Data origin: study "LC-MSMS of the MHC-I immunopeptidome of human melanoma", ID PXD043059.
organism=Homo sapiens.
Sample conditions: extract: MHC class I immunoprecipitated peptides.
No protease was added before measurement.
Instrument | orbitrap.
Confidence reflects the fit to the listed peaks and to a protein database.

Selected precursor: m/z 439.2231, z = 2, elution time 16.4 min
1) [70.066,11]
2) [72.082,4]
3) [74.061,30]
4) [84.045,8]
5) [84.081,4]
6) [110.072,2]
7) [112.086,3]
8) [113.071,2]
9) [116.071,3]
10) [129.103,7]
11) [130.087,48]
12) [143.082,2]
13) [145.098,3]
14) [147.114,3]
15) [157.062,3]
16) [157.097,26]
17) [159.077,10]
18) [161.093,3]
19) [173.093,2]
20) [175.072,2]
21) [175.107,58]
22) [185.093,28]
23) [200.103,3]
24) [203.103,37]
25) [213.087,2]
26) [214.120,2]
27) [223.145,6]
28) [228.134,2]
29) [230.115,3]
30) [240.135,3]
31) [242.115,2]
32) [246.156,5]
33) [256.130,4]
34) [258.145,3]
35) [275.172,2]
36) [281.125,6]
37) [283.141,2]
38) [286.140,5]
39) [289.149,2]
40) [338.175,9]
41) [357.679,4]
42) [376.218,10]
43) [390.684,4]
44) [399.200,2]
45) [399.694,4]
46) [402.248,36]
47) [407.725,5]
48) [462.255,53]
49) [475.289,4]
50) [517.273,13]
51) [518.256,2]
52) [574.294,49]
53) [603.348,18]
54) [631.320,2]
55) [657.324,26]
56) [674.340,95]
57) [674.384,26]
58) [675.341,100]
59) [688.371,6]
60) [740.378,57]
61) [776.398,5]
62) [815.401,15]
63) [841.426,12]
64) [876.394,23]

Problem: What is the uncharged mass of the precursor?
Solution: A neutral mass of 876.432 Da follows from (m/z − 1.00728) × 2.

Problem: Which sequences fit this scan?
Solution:
#1 TTTGDGVAR (99%)

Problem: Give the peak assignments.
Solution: immonium V 72.082; a1 74.061; immonium R-NH3 112.086; internal GV-CO 129.103; internal GV 157.097; internal TG 159.077; a2 175.107; b2-H2O 185.093; b2 203.103; internal GVA 228.134; y2 246.156; b3-H2O 286.140; y7++ 338.175; y4 402.248; y5 517.273; y6 574.294; y7 675.341